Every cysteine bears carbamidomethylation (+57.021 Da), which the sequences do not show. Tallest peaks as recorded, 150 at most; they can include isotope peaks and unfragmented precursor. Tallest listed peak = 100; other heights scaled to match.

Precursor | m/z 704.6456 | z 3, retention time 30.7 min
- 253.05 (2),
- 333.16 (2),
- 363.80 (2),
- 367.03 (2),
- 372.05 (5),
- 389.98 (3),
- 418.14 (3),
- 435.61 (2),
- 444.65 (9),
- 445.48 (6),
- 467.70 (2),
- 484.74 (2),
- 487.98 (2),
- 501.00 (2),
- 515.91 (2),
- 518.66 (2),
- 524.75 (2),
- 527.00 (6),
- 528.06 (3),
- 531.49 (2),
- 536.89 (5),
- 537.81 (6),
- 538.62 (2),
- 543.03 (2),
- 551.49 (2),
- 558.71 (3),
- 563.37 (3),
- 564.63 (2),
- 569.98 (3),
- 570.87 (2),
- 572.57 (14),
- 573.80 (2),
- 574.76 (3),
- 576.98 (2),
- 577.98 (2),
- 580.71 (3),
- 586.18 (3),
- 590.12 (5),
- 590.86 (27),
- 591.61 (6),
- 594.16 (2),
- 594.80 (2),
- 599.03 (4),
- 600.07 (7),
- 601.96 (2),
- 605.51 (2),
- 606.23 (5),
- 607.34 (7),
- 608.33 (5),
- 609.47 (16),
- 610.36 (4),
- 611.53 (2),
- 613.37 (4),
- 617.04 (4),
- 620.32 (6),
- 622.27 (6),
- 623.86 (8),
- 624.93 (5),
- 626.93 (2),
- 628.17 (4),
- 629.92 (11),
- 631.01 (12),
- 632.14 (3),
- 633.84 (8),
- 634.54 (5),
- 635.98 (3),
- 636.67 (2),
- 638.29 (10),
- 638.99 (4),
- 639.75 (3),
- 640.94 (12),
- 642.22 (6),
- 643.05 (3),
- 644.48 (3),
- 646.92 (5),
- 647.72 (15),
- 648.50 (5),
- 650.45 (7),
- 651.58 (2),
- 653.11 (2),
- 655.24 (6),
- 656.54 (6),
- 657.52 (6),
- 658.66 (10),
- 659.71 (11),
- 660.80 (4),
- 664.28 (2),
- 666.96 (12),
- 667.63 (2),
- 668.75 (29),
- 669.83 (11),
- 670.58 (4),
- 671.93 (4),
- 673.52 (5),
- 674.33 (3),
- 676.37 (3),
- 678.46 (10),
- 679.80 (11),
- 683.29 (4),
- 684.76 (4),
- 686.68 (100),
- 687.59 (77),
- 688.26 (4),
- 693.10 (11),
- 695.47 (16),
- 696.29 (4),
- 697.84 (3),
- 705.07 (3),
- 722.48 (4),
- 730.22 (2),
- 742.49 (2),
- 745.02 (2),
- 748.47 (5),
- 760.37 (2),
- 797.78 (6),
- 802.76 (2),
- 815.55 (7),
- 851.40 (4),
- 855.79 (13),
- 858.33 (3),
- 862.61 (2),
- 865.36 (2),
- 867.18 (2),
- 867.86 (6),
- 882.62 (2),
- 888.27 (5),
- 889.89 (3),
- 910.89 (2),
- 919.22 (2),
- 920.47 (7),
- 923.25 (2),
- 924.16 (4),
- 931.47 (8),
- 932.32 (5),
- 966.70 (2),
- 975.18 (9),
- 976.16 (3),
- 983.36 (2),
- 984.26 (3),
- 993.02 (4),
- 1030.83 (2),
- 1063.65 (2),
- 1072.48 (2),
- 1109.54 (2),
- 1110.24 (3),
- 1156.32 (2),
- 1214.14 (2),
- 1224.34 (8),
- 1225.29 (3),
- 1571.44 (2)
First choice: YSEEDDRQSNPCIKN[Deamidated]GAK
Certainty: fairly confident, 95%
Calculated mass: 2110.9226 Da
Backbone bonds with an ion: 7 of 17
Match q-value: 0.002
Residues whose order the peaks leave open: S2-D5, D6-R7, Q8-S9, P11-C12, I13-K14, N15-K18
Ion assignments:
389.98  y4
631.01  y6
888.27  y8
444.65  y8 2+
609.47  y11 2+
975.18  y17 2+
623.86  b5
1110.24  b9
1224.34  b10
678.46  y12-H2O 2+ or y12-NH3 2+
632.14  y6 iso1
1225.29  b10 iso1

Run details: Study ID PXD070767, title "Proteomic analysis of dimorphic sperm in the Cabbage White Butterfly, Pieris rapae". Species sampled: Pieris rapae rapae. Experimental condition: health: wild-caught adult male. Digested with trypsin. MS/MS on Orbitrap Fusion Lumos, fragmentation by CID. Fragment tolerance: 0.5 m/z.